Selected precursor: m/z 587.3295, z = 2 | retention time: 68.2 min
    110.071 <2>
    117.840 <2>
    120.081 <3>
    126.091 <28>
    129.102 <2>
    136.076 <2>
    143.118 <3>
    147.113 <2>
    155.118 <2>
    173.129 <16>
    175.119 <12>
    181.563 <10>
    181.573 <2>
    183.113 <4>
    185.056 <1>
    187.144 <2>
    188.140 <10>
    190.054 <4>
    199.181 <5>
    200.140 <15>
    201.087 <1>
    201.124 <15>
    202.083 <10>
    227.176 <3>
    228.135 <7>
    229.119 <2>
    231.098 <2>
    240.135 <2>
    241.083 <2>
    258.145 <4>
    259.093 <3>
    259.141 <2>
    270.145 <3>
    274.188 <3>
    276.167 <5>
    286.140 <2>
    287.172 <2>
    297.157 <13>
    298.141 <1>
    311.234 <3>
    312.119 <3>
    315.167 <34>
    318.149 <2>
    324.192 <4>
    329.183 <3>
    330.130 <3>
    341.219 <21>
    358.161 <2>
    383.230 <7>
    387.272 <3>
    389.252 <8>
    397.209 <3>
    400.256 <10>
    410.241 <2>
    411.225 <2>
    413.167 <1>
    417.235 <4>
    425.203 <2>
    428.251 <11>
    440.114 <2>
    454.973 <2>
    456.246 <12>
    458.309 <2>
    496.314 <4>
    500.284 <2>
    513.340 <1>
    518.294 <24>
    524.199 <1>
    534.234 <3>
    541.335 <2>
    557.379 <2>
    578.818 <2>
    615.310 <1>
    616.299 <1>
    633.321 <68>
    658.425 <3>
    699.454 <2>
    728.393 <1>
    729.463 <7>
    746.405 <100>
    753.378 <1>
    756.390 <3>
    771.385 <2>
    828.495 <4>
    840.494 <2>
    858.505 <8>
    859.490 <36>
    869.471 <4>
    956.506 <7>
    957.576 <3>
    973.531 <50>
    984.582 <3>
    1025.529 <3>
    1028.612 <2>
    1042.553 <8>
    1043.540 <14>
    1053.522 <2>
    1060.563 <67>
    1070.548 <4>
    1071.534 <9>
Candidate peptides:
1) ISNLLDELTR	99%
Modifications: none
Calculated monoisotopic mass: 1172.6401 Da
Precursor error: +3.7 ppm
Backbone bonds with an ion: 9 of 9
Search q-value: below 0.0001
From protein: Nucleolar pre-ribosomal-associated protein 1 (URB1, P34241)
Protein's organism: Saccharomyces cerevisiae
Measured neutral mass: 1172.644 Da
Residues the ladder does not order: none
Labelled peaks: 173.129: a2, 175.119: y1, 183.113: b2-H2O, 199.181: int. LL-CO, 200.140: int. NL-CO, 201.124: b2, 202.083: int. SN, 227.176: int. LL, 228.135: int. NL, 229.119: int. LD, 259.141: y2-NH3, 276.167: y2, 287.172: a3, 297.157: b3-H2O, 298.141: b3-NH3, 315.167: b3, 341.219: int. NLL, 358.161: int. LDE, 389.252: y3, 400.256: a4, 410.241: b4-H2O, 411.225: b4-NH3, 428.251: b4, 456.246: int. NLLD, 500.284: y4-H2O, 513.340: a5, 518.294: y4, 541.335: b5, 578.818: prec-NH3²⁺, 615.310: y5-H2O, 616.299: y5-NH3, 633.321: y5, 728.393: y6-H2O, 746.405: y6, 859.490: y7, 956.506: y8-NH3, 973.531: y8, 1042.553: y9-H2O, 1043.540: y9-NH3, 1060.563: y9

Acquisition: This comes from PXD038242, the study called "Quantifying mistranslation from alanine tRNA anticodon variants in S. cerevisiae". This sample is of Saccharomyces cerevisiae origin. Experimental condition: material: cells; medium: medium lacking leucine and uracil. Protein cleavage by trypsin. MS2 spectra: HCD, acquired on Orbitrap Eclipse.